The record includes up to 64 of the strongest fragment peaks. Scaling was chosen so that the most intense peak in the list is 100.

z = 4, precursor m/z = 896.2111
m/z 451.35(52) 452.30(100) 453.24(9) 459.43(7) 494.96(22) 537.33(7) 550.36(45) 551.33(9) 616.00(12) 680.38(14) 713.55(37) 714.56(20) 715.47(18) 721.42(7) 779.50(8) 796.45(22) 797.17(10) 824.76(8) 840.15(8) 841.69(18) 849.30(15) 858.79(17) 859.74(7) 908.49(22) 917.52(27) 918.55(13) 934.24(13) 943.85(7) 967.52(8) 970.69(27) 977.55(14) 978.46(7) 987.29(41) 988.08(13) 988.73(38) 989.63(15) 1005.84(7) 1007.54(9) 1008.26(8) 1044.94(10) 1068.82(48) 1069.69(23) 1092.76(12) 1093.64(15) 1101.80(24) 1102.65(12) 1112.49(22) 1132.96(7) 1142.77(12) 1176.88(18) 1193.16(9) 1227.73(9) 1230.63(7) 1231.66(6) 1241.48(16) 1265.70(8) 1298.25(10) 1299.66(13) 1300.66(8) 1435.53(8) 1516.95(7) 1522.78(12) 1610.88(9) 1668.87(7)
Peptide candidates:
* (+304.21)-M(+15.99)PDGPVALEESYSAVM(+15.99)GIVTEVEQYVK(+304.21), probability 0.99
PTMs: an iTRAQ 8-plex tag on the N-terminus, oxidation on M1, oxidation on M16 and an iTRAQ 8-plex tag on K27
Monoisotopic mass: 3580.8142 Da
Precursor error: +0.3 ppm
Intensity explained: 73%
Bond coverage: 20 of 26
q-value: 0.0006
Neutral mass: 3580.815 Da
What each peak is: 451.35 y(1) +K(+304.21), 550.36 y(2) +V, 713.55 y(3) +Y, 841.69 y(4) +Q, 970.69 y(5) +E, 1299.66 y(8) +TEV, 858.79 y(12)++, 908.49 y(13)++ +V, 943.85 y(14)++ +A, 987.29 y(15)++ +S, 1068.82 y(16)++ +Y, 1112.49 y(17)++ +S, 1176.88 y(18)++ +E, 1241.48 y(19)++ +E, 452.30 b(1) +(+304.21)-M(+15.99), 721.42 b(4) +PDG, 917.52 b(6) +PV, 459.43 b(6)++, 988.73 b(7) +A, 494.96 b(7)++, 1101.80 b(8) +L, 1230.63 b(9) +E, 849.30 b(13)++, 934.24 b(15)++ +AV, 1007.54 b(16)++ +M(+15.99), 1092.76 b(18)++ +GI, 1435.53 b(24)++, 1516.95 b(25)++ +Y, 840.15 b(13)-H2O++, 453.24 b(1) M+1, 551.33 y(2) M+1, 714.56 y(3) M+1, 918.55 b(6) M+1, 989.63 b(7) M+1, 1102.65 b(8) M+1, 1231.66 b(9) M+1, 1300.66 y(8) M+1

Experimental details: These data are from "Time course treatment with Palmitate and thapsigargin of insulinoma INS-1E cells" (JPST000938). The sample was prepared from Rattus rattus. The sample: material: INS-1E insulinoma cells; strain: INS-1E. Cleavage enzyme: trypsin. Mass spectrometer LTQ Orbitrap Velos, fragmentation CID. Fragment m/z values are accurate only to about 0.5.